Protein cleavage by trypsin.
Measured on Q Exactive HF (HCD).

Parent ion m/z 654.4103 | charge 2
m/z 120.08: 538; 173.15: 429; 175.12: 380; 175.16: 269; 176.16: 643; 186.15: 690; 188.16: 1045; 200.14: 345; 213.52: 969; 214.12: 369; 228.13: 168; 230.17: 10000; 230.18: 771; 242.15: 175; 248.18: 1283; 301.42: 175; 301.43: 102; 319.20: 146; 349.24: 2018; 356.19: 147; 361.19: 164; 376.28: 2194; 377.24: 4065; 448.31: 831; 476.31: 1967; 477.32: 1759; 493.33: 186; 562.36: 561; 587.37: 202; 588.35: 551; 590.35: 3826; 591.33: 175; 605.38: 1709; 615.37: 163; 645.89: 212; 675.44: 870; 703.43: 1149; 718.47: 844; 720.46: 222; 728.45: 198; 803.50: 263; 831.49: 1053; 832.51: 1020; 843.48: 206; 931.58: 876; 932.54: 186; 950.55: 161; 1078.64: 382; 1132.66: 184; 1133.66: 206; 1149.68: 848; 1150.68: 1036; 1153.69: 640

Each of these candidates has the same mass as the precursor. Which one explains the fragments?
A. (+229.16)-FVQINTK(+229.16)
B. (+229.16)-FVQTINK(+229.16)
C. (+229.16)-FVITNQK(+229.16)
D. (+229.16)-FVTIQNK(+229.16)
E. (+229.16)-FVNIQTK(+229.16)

E; (+229.16)-FVNIQTK(+229.16).

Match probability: 99%
Annotated peaks: 120.08 imm. F | 200.14 int. NI-CO | 214.12 int. VN | 228.13 int. NI | 230.17 whole tag | 242.15 int. IQ | 349.24 a1 | 356.19 int. NIQ | 376.28 y1 | 377.24 b1 | 448.31 a2 | 476.31 b2 | 477.32 y2 | 562.36 a3 | 587.37 y3-H2O | 588.35 y3-NH3 | 590.35 b3 | 605.38 y3 | 645.89 parent-NH3++ | 675.44 a4 | 703.43 b4 | 718.47 y4 | 803.50 a5 | 831.49 b5 | 832.51 y5 | 931.58 y6 | 932.54 b6